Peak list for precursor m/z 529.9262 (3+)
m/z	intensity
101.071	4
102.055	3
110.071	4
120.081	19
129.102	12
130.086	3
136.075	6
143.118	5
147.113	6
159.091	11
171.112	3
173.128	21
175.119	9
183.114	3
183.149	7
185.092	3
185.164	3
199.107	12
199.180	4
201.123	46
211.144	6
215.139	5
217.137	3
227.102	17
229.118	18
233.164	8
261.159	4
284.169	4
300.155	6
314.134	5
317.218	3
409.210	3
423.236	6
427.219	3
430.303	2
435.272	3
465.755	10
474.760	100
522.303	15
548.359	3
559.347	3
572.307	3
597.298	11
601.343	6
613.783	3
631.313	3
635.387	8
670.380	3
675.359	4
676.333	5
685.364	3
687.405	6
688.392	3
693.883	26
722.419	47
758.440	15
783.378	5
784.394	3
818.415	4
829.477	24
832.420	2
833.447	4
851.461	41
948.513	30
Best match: FLTPSC[Carbamidomethyl]VWPTDHK, 90%
Mods: carbamidomethylation on C6; Calculated mass: 1586.7551 Da; Intensity explained: 13%; Bonds covered: 6 of 12; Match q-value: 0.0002; Observed mass: 1586.757 Da; Order taken from the database: F1-L2, P4-V7, P9-D11
Fragment matches: 110.071 [imm(H)]; 120.081 [imm(F)]; 129.102 [y1-H2O]; 130.086 [y1-NH3]; 147.113 [y1]; 159.091 [imm(W)]; 233.164 [a2]; 261.159 [b2]; 284.169 [y2]; 597.298 [y5]; 613.783 [y10^2]; 783.378 [y6]

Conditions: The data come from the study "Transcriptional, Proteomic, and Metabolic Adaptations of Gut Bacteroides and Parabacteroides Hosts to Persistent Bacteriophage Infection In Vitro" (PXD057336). Protein digestion was performed with trypsin. Instrument and fragmentation method: Orbitrap Exploris 480, HCD.